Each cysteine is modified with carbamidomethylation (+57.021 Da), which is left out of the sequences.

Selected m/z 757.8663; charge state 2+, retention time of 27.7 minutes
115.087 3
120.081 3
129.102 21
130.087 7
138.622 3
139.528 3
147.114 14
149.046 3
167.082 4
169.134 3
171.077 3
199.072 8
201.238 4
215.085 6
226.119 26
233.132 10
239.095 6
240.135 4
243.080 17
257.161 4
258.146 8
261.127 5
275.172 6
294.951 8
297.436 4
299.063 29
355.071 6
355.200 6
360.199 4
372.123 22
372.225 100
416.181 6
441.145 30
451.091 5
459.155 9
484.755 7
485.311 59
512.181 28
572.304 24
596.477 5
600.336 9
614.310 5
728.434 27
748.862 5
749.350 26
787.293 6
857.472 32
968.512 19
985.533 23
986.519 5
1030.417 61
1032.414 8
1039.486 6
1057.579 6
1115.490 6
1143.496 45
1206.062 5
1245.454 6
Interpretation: (pyro)-QMESAQEKDLPQK (prob. 99%)
Modifications: cyclisation to pyroglutamate on the N-terminus | Molecular formula: C63H103N17O24S | Monoisotopic mass: 1513.7083 Da | Share of listed intensity explained: 79% | Stretches of unproven order: Q1-M2
Fragment annotation:
ion	m/z
y1	147.114
y2	275.172
y3	372.225
y4	485.311
y5	600.336
y6	728.434
y7	857.472
y8	985.533
y10++	572.304
b2	243.080
b3	372.123
b4	459.155
b7	787.293
b9	1030.417
b10	1143.496
y1-H2O	129.102
y1-NH3	130.087
y2-H2O	257.161
y2-NH3	258.146
y3-NH3	355.200
y8-NH3	968.512
y8-NH3++	484.755
b4-H2O	441.145
b5-H2O	512.181
a2	215.085
prec-H2O++	748.862
prec-NH3++	749.350
internal PQ	226.119
internal ESAQ	416.181

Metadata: Sampled organism(s): Homo sapiens. Digested with trypsin. Fragmentation technique: HCD.